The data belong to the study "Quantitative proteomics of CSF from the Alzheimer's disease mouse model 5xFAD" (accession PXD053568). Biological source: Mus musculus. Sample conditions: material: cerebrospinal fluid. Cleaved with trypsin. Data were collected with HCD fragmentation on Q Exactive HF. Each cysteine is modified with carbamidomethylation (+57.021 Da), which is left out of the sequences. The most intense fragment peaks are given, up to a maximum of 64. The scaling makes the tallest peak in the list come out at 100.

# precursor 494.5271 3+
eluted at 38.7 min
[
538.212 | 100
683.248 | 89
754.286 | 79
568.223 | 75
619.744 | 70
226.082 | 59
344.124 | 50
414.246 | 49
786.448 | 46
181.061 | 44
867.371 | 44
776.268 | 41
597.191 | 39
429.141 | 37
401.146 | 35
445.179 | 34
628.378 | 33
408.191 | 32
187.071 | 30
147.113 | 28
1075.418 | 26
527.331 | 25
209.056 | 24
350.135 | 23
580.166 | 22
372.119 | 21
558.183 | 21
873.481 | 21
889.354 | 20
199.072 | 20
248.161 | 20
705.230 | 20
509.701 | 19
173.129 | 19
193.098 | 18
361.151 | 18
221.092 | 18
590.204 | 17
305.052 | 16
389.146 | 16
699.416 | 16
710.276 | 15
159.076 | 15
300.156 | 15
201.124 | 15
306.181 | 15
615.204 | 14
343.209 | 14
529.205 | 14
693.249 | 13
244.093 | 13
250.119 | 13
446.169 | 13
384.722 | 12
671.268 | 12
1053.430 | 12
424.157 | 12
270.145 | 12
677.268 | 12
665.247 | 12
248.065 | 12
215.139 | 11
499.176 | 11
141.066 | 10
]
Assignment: ENYGELADCCTK, carrying a sodium ion in place of a proton (+21.982 Da) at an undetermined site
ID confidence: probable
Protein: Albumin (Alb, P07724) | Residues: 106-117 | Organism: Mus musculus | Neutral mass: 1480.559 Da
Annotated peaks: 147.113 (y1); 248.161 (y2); 408.191 (y3); 568.223 (y4); 705.230 (y5); 776.268 (y6); 889.354 (y7); 445.179 (y7++); 509.701 (y8++); 1075.418 (y9); 538.212 (y9++); 619.744 (y10++); 244.093 (b2); 529.205 (y9-H2O++); 226.082 (b2-H2O); 389.146 (b3-H2O); 446.169 (b4-H2O); 300.156 (int(GEL)); 350.135 (int(YGE))